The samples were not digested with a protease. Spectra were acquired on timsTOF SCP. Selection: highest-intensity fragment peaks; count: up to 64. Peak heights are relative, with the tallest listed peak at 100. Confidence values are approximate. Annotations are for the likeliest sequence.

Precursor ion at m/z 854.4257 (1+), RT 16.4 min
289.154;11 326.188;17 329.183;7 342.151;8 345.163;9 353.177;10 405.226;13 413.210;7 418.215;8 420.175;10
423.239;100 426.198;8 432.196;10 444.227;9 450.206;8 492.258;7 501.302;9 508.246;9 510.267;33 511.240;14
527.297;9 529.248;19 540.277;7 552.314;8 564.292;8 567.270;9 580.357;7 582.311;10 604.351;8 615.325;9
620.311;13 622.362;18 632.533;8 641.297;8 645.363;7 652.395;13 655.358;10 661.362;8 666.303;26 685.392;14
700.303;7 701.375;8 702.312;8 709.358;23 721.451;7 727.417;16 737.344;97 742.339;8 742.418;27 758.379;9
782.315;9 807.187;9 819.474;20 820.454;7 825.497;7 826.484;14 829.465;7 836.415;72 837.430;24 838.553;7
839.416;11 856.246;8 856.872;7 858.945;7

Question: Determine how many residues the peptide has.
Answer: Residue count: 9.

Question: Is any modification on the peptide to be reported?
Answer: No, none to report.

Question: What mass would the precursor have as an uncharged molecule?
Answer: M = (m/z − 1.00728) × 1 = 853.418 Da.

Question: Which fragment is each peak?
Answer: 326.188 -> y3, 345.163 -> b4, 405.226 -> y4-H2O, 423.239 -> y4, 432.196 -> b5, 492.258 -> y5-H2O, 510.267 -> y5, 511.240 -> b6-H2O, 529.248 -> b6, 666.303 -> b7, 709.358 -> a8, 737.344 -> b8, 836.415 -> precursor-H2O, 837.430 -> precursor-H2O iso1

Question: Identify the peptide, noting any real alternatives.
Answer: AMAASPHAV
Posterior probability: 99%
Not ruled out: nothing close

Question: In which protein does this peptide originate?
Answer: Heterogeneous nuclear ribonucleoprotein A0 (HNRNPA0, Q13151), residues 64 to 72.

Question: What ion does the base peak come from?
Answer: The peak at m/z 423.239 belongs to y4, i.e. the last 4 residues (PHAV), charge 1+.

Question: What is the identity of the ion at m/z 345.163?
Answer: That peak, m/z 345.163, is b4: the first 4 residues (AMAA), charge 1+.